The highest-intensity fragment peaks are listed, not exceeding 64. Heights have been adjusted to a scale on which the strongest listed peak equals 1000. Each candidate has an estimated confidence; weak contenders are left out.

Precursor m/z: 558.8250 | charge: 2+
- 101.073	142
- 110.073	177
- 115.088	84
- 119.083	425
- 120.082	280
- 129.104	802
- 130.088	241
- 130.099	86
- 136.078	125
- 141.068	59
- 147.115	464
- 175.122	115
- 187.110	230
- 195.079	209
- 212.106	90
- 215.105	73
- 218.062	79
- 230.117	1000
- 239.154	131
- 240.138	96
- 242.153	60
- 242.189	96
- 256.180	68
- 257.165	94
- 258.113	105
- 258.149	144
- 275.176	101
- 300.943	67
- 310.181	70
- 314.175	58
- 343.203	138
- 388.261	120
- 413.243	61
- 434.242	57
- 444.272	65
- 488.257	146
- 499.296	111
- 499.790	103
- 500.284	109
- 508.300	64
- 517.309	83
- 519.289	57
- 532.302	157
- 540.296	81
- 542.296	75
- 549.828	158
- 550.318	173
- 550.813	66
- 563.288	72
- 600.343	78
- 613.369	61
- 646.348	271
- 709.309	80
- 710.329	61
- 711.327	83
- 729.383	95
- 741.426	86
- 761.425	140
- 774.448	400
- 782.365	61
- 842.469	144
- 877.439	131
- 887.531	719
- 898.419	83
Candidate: TQLKEELQK, very strong, 99%
Modifications: none; Error: +15.0 ppm; Explained intensity: 55%; Taxon: Carnobacterium maltaromaticum; Measured neutral mass: 1115.635 Da; Residues whose order the peaks leave open: none
Peaks accounted for: 230.117 [b2] | 129.104 [y1-H2O] | 887.531 [y7] | 147.115 [y1] | 774.448 [y6] | 646.348 [y5] | 130.088 [y1-NH3] | 842.469 [b7] | 258.149 [y2-NH3] | 101.073 [imm. Q] | 343.203 [b3] | 388.261 [y3] | 499.296 [y4-H2O] | 499.790 [y8-NH3²⁺] | 275.176 [y2] | 242.189 [internal-LK] | 729.383 [b6] | 257.165 [y2-H2O] | 212.106 [b2-H2O] | 517.309 [y4] | 600.343 [b5] | 444.272 [y7²⁺] | 508.300 [y8²⁺] | 242.153 [internal-QL]

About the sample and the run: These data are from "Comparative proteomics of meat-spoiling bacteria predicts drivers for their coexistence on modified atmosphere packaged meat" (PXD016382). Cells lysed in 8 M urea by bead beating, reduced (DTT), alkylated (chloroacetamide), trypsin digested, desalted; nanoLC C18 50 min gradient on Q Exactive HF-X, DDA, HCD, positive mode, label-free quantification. Experimental condition: material: bacterial cells; medium: meat simulation medium; time: exponential growth phase. The proteins underwent trypsin digestion. Fragmentation: HCD; instrument: Q Exactive HF-X.